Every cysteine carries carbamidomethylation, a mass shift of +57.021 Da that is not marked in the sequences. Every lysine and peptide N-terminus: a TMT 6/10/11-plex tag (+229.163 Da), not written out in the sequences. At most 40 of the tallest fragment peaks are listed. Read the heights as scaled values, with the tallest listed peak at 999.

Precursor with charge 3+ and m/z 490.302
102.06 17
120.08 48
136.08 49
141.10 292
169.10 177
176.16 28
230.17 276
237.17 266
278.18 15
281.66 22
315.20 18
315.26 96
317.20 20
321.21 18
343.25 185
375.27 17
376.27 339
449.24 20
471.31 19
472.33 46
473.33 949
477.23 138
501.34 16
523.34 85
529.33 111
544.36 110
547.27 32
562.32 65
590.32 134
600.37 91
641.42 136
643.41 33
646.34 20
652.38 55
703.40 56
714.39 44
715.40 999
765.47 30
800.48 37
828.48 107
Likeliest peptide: IWADIPAPK
How sure: 99%
Theoretical neutral mass: 1467.8855 Da | Matched intensity: 81% | Backbone bonds with an ion: 8 of 8 | Source protein: Alpha-aminoadipic semialdehyde dehydrogenase (ALDH7A1, P49419) | Protein's organism: Homo sapiens | Observed mass: 1467.884 Da
Marked peaks: y1 376.27 | y2 473.33 | y2++ 237.17 | y3 544.36 | y4 641.42 | y4++ 321.21 | b1 343.25 | b2 529.33 | b3 600.37 | b4 715.40 | b5 828.48 | a1 315.26 | a2 501.34 | a5 800.48 | PA-CO internal 141.10 | PA internal 169.10 | intact tag 230.17

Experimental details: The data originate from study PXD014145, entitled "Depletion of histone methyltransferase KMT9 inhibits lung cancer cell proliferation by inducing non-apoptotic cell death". In terms of species, the sample is from Homo sapiens. The sample: strain: A549; material: cells; time: 3 days after transfection; medium: DMEM with 10% fetal calf serum; mixed conditions: siControl and siKMT9alpha knock-down, 4 replicates each. The peptides result from digestion with trypsin. Run on Q Exactive, fragmented with HCD.